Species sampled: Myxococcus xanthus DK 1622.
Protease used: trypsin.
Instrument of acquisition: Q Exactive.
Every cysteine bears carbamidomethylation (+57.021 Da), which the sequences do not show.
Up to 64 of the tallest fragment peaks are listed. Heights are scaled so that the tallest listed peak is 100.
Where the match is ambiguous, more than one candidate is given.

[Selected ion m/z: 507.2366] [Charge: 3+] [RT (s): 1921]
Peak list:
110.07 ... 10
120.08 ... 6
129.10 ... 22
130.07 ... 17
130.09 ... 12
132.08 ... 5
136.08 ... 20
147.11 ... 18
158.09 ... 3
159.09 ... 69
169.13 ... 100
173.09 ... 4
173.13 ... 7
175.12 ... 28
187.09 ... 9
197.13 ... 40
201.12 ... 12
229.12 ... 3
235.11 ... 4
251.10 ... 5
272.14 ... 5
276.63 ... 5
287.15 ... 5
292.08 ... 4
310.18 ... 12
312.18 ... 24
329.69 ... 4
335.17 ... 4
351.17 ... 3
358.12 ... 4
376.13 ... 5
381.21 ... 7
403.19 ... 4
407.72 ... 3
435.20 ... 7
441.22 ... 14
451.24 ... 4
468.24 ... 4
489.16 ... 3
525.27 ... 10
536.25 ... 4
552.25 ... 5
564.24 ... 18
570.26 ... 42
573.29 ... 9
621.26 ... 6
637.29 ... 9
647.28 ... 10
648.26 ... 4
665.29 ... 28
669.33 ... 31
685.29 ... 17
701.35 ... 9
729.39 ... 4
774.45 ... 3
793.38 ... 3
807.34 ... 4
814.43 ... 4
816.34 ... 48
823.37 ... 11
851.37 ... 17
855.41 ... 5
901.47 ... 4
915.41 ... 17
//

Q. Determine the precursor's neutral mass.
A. Using (m/z − 1.00728) × 3, the mass is 1518.688 Da.

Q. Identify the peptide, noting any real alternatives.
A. RDYETWVEEHR, almost certain

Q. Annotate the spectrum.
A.
175.12: y1
312.18: y2
441.22: y3
570.26: y4
669.33: y5
335.17: y5^2
855.41: y6
272.14: b2
435.20: b3
564.24: b4
665.29: b5
851.37: b6
158.09: y1-NH3
552.25: y4-H2O
276.63: y4-H2O^2
647.28: b5-H2O
648.26: b5-NH3
536.25: a4
637.29: a5
823.37: a6
201.12: internal-VE-CO
229.12: internal-VE
110.07: imm(H)
136.08: imm(Y)
159.09: imm(W)

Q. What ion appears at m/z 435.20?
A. At m/z 435.20: b3, corresponding to the first 3 residues (RDY), charge 1+.